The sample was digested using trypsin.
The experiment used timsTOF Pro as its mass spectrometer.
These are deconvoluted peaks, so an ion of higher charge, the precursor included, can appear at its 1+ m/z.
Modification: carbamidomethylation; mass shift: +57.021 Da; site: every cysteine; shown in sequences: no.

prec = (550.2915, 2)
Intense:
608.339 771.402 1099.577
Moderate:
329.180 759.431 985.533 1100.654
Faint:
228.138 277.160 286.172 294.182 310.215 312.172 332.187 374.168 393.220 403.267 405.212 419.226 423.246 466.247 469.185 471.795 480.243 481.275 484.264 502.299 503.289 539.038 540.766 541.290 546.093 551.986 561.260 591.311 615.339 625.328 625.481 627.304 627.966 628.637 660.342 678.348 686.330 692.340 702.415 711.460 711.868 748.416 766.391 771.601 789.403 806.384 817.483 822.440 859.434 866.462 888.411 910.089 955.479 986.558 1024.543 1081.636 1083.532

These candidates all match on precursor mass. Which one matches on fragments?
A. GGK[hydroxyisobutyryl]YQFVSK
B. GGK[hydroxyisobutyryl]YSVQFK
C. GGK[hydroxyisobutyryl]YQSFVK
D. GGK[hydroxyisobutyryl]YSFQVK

Result: B, GGK[hydroxyisobutyryl]YSVQFK. Matches among the b and y ions: 4 for A, 6 for B, 4 for C and 4 for D.

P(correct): 0.90
Fragment ions:
y2	294.182
b3	329.180
y3-17	405.212
y7-18(2+)	484.264
precursor-18(2+)	541.290
b5-18	561.260
y5-17	591.311
y5	608.339
b6	678.348
y6	771.402
y7	985.533
y8-18	1024.543
precursor	1099.577